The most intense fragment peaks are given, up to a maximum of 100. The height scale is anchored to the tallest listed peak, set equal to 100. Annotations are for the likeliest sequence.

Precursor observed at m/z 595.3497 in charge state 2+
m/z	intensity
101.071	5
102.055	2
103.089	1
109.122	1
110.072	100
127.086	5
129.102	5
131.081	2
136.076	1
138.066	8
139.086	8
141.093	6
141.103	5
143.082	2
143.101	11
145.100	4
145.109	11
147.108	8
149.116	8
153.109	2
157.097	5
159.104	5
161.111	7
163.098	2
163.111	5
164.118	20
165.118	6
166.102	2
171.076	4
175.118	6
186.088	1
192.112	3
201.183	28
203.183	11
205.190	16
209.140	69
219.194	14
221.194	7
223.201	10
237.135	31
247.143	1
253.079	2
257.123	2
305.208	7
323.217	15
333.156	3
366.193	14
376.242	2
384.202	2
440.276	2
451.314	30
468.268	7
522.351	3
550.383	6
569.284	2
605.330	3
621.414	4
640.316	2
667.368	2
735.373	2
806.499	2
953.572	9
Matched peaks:
immonium Q: 101.07
immonium H: 110.07
int GQ: 186.09
a2: 209.14
b2: 237.14
int VF: 247.14
int GQA: 257.12
intact tag: 305.21
int FGQ: 333.16
b3-H2O: 366.19
b3: 384.20
y1: 451.31
y2: 550.38
b5: 569.28
y3: 621.41
b6: 640.32
y5: 806.50
y6: 953.57
Hits: {"HVFGQAVK(itraq8)": "95%"}
Modified residues: an iTRAQ 8-plex tag on K8
Formula: C48[13C]7H88N15[15N]O13
Precursor error: -6.2 ppm
Cleavages seen: 5 of 7
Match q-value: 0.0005

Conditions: Proteins were cut into peptides with trypsin. Instrument: Q Exactive.